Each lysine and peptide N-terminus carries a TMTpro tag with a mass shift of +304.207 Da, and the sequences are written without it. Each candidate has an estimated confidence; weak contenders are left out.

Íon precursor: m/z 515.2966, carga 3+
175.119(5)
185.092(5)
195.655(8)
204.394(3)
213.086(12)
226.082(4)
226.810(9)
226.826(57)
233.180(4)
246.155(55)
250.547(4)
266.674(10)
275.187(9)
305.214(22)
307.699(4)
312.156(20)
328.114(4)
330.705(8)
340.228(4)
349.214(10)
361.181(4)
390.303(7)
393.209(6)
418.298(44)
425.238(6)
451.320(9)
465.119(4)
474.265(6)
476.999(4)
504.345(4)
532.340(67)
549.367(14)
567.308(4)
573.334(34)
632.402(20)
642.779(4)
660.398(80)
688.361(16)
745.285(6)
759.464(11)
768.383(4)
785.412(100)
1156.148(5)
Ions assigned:
175.12 y1
246.16 y2
361.18 y3
474.27 y4
573.33 y5
688.36 y6
785.41 y7
393.21 y7^2
418.30 b1
532.34 b2
660.40 b3
759.46 b4
768.38 y7-NH3
390.30 a1
504.35 a2
632.40 a3
185.09 internal PD-CO
213.09 internal PD
312.16 internal VPD
425.24 internal PDVI
305.21 whole tag
Sequence: LNQVPDVIDAR
Confidence: 99%
PTMs: only the fixed ones; Formula: C61[13C]7H115N17[15N]2O21; Monoisotopic mass: 1542.8690 Da; Error: -0.7 ppm; Bonds covered: 10 of 10; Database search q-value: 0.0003; Neutral mass: 1542.868 Da; Stretches of unproven order: none

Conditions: Proteolysis: trypsin. The experiment used Orbitrap Fusion Lumos as its mass spectrometer.